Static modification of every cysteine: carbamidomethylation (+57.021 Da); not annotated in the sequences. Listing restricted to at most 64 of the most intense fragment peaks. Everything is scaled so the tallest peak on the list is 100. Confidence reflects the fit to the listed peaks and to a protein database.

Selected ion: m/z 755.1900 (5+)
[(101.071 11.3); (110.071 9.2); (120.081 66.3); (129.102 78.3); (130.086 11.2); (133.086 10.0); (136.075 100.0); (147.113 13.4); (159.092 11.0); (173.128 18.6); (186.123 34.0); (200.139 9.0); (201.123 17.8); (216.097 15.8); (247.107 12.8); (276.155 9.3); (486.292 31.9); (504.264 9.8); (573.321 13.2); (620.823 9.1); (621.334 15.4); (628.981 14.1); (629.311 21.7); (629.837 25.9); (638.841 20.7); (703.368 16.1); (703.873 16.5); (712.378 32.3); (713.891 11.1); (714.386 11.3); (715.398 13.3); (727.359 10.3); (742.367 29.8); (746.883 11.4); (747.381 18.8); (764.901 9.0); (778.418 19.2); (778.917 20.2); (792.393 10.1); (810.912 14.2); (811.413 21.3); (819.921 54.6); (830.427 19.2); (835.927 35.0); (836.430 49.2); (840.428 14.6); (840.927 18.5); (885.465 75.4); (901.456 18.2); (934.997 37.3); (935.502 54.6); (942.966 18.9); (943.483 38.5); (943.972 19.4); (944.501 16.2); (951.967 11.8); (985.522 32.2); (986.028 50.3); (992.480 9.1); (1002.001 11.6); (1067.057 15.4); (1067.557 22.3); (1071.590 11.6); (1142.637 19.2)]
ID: GKPIHHFLGTSTFSQYTVVDENAVAKIDAASPLEK selected as M+1
Match confidence: high
Modifications: none
Elemental formula: C170H264N44O53
Theoretical neutral mass: 3769.9315 Da
Intensity explained: 84%
Protein match: All-trans-retinol dehydrogenase [NAD(+)] ADH1B (ADH1B, P00325)
Residues: 135-169
Assigned peaks:
147.113,y1
276.155,y2
486.292,y4
573.321,y5
715.398,y7
830.427,y8
1071.590,y10
1142.637,y11
713.891,y14^2
778.418,y15^2
835.927,y16^2
885.465,y17^2
934.997,y18^2
985.522,y19^2
1067.057,y20^2
186.123,b2
638.841,b12^2
712.378,b13^2
504.264,b14^3
819.921,b15^2
901.456,b16^2
951.967,b17^2
943.483,b26^3
129.102,y1-H2O
130.086,y1-NH3
133.086,b3-H2O^2
629.837,b12-H2O^2
703.368,b13-H2O^2
703.873,b13-NH3^2
746.883,b14-H2O^2
747.381,b14-NH3^2
810.912,b15-H2O^2
811.413,b15-NH3^2
942.966,b17-H2O^2
173.128,internal TV-CO
200.139,internal AK
201.123,internal TV
216.097,internal SQ
101.071,immonium Q
110.071,immonium H
120.081,immonium F
136.075,immonium Y
778.917,y15^2+i
836.430,y16^2+i
935.502,y18^2+i
986.028,y19^2+i
1067.557,y20^2+i

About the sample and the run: Organism: Homo sapiens. The digest was prepared with trypsin. Fragmented using HCD.